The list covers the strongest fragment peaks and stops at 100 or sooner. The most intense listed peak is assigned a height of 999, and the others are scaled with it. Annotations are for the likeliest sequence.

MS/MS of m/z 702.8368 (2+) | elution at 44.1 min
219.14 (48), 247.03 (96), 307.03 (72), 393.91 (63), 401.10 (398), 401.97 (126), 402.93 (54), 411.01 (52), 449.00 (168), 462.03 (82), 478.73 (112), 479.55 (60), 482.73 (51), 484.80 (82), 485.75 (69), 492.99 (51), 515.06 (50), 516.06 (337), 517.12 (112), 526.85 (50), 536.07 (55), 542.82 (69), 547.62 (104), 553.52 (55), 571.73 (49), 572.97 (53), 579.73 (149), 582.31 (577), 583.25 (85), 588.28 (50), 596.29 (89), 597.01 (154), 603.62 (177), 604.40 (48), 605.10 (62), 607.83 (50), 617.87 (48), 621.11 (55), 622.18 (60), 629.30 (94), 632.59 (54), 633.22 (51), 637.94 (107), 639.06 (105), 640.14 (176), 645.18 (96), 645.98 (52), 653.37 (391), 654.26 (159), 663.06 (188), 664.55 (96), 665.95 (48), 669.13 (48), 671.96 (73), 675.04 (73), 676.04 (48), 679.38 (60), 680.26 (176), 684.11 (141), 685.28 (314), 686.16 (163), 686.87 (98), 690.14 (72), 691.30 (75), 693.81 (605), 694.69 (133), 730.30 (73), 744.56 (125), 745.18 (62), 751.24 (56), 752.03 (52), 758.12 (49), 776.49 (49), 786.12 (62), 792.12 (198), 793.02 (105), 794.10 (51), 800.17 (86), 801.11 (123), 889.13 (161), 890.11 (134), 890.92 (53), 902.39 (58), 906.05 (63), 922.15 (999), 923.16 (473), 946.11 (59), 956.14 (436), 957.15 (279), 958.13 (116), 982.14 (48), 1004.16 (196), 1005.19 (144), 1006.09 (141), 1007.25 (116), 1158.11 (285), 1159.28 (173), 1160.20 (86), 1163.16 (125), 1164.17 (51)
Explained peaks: 247.03 b2; 401.10 y3; 401.97 y3 13C; 449.00 b4; 478.73 y8 2+; 516.06 y4; 517.12 y4 13C; 579.73 y10 2+; 629.30 y5; 653.37 y11 2+; 675.04 b6; 693.81 precursor-H2O 2+; 758.12 b7-H2O; 889.13 b8; 956.14 y8; 957.15 y8 13C; 1004.16 b9; 1005.19 b9 13C; 1158.11 y10; 1159.28 y10 13C
Sequence: VFSDPETLDPER (high, 99%)
Mods: none
Calculated mass: 1403.6569 Da
Precursor mass error: +1.5 ppm
Explained intensity: 33%
Backbone bonds with an ion: 7 of 11
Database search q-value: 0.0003

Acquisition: Proteins were proteolysed with trypsin. The spectra were recorded with CID fragmentation. Fragment masses are of low resolution, good to about 0.5 m/z.